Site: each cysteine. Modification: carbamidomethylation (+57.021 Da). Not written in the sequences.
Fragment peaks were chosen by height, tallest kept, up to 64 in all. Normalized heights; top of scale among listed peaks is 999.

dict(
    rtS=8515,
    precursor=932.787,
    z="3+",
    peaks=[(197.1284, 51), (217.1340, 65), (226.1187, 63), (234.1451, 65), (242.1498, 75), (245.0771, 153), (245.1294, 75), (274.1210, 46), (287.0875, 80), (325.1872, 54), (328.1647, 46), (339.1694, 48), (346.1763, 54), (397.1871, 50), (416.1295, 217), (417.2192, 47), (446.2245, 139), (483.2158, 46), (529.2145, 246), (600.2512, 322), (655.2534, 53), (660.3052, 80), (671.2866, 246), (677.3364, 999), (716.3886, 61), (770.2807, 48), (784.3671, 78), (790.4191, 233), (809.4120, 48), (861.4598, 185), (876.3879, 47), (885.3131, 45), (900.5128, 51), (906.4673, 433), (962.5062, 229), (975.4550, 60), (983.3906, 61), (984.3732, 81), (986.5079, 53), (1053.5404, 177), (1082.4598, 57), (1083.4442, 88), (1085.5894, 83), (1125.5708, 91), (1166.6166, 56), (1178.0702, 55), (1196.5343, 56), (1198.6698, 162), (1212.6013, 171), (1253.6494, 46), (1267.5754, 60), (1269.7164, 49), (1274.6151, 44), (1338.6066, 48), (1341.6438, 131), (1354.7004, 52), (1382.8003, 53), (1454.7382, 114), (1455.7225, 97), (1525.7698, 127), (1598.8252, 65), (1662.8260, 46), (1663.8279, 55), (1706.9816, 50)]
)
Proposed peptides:
1. VAANSGFDVLCHALESYTALPYNQR	very high, 99%
Share of listed intensity explained: 39%; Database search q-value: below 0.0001; From protein: Hydroxyacid-oxoacid transhydrogenase, mitochondrial (adhfe1, A0A8P4GFW0); Position in protein: 234-258; Organism: Dicentrarchus labrax; Measured neutral mass: 2795.339 Da; Order not shown by the fragments: V1-A3, N4-C11, P21-Y22, N23-R25
Fragment matches: b(3) (242.1498); y(5)^2+ (339.1694); y(3) (417.2192); b(6)-NH3 (483.2158); y(5)-NH3 (660.3052); y(5) (677.3364); b(15)-NH3^2+ (784.3671); y(6) (790.4191); y(7) (861.4598); y(8) (962.5062); y(9) (1125.5708); y(10) (1212.6013); y(11) (1341.6438); y(12) (1454.7382); y(13) (1525.7698); y(14) (1662.8260); y(14) isotope (1663.8279)

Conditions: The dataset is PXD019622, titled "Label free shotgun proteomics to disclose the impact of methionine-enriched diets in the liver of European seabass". Organism: Dicentrarchus labrax. Recorded for this sample: material: liver; time: 85 days of feeding. The digestion used trypsin. Measured on Q Exactive.